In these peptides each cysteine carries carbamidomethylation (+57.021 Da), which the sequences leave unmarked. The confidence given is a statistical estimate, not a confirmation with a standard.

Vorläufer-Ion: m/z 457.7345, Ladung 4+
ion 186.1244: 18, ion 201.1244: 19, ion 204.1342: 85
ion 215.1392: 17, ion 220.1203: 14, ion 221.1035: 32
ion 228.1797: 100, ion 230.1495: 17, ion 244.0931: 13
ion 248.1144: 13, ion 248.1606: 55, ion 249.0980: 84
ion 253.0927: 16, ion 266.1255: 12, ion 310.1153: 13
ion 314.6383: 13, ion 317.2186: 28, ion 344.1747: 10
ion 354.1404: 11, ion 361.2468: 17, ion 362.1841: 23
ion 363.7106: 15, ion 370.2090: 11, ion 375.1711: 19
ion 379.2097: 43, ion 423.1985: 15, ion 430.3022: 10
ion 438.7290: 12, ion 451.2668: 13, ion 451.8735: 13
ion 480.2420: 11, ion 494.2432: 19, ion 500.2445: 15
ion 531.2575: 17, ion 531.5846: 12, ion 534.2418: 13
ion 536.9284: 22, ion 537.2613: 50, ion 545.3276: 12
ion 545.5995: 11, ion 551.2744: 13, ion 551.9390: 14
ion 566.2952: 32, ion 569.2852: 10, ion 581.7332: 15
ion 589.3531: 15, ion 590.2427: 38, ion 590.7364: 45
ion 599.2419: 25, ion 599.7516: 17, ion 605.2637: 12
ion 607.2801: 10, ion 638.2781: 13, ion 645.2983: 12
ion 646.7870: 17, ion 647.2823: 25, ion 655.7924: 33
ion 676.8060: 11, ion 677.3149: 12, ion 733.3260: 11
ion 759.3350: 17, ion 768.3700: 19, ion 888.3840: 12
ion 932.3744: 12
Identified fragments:
  248.1606 y2
  361.2468 y3
  589.3531 y5
  363.7106 y6++
  379.2097 b3
  645.2983 b5
  759.3350 b6
  888.3840 b7
  230.1495 y2-H2O
  362.1841 b3-NH3
  314.6383 b5-NH3++
Potential peptides:
1. LQHLENELTHDIITK, carrying an aluminium ion in place of three protons (+23.958 Da) at an undetermined site [fairly confident, 90%]
Protein: Alpha-1-antitrypsin (SERPINA1, P01009); Residues: 284-298; Observed mass: 1826.909 Da

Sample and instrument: Derived from Homo sapiens. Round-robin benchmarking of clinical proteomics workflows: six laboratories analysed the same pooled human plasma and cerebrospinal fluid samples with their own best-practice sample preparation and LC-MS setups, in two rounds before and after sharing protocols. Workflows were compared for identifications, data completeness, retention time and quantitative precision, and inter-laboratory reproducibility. Cleaved with trypsin. Fragmentation method: HCD.